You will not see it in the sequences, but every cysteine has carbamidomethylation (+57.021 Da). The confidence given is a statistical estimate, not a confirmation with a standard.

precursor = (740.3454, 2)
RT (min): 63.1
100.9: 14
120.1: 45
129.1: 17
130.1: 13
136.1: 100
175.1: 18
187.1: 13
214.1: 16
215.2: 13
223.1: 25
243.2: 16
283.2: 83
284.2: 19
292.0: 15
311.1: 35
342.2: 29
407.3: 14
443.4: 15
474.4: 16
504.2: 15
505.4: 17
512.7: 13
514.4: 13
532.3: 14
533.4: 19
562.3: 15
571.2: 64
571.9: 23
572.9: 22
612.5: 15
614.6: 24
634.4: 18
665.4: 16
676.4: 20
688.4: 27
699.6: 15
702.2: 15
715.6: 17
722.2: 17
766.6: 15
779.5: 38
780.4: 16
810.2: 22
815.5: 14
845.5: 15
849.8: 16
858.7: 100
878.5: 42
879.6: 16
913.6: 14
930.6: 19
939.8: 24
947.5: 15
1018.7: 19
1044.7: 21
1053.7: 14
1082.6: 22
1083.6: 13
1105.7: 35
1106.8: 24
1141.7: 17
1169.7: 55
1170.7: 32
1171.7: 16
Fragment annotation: 407.3: y3+ +M(ox)LK, 665.4: y5+ +EE, 779.5: y6+ +N, 878.5: y7+ +V, 1082.6: y9+ +GF, 1169.7: y10+ +S, 311.1: b2+ +YF, 815.5: b7+, 129.1: y1-H2O+, 283.2: a2+, 120.1: immonium F, 780.4: y6+ iso1, 879.6: y7+ iso1, 1083.6: y9+ iso1, 1170.7: y10+ iso1
Ranked matches:
#1 YFSGFVNEEM(ox)LK [confident]
Precursor mass error: +0.7 ppm; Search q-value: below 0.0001; From protein: NADH-cytochrome b5 reductase (TGME49_262910, A0A125YK00); Position in protein: 287-298; Residues the ladder does not order: Y1-F2, G4-F5, M10-K12

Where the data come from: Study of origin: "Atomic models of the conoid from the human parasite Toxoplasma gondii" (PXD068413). Sample organism: Toxoplasma gondii. Peptides were generated by digestion with trypsin. MS used: Orbitrap Eclipse. Expect fragment mass errors of up to 0.5 m/z.